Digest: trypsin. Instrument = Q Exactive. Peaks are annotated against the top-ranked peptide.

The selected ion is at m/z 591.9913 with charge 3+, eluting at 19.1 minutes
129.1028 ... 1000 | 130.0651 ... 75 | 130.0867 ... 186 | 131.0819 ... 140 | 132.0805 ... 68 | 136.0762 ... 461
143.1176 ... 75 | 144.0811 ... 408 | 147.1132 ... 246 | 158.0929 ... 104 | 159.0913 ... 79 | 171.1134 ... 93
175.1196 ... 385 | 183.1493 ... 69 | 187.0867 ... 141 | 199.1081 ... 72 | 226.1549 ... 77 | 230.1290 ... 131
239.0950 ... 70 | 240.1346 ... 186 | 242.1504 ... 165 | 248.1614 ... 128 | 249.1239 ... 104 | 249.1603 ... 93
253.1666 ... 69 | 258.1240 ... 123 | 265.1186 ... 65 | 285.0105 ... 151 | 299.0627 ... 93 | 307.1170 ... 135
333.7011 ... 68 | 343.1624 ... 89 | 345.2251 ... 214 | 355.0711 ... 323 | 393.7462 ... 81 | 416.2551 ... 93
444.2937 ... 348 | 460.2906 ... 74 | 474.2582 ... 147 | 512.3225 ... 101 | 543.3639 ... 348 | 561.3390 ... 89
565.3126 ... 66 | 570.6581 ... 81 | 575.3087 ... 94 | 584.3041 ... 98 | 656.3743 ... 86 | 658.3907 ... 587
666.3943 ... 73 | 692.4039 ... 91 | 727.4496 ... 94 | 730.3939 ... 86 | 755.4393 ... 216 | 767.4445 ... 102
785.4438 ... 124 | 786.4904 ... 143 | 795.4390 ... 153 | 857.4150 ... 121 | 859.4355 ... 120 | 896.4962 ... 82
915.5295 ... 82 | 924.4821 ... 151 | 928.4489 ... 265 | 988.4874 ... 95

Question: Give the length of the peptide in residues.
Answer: 15 amino acid residues.

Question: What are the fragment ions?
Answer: 158.0929 -> y1-NH3, 175.1196 -> y1, 253.1666 -> b2-NH3, 345.2251 -> y3, 393.7462 -> y7 2+, 444.2937 -> y4, 512.3225 -> b4, 543.3639 -> y5, 570.6581 -> precursor-CH4SO 3+, 658.3907 -> y6, 666.3943 -> b6-CH4SO, 730.3939 -> b6, 786.4904 -> y7, 795.4390 -> b7-CH4SO, 859.4355 -> b7, 915.5295 -> y8, 924.4821 -> b8-CH4SO, 988.4874 -> b8

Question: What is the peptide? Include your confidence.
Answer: IRELM(ox)AEEKDVVGLR
Estimated probability: 0.99

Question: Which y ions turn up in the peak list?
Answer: y1, y3, y4, y5, y6, y7 and y8.

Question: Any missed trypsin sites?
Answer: 2; cleavage was missed after R2 and K9.

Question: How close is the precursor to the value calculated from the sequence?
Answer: The calculated value is m/z 591.9891, and the resulting error is +3.7 ppm.

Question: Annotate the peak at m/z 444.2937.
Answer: m/z: 444.2937 | Ion: y4 | Description: the last 4 residues (VGLR), charge 1+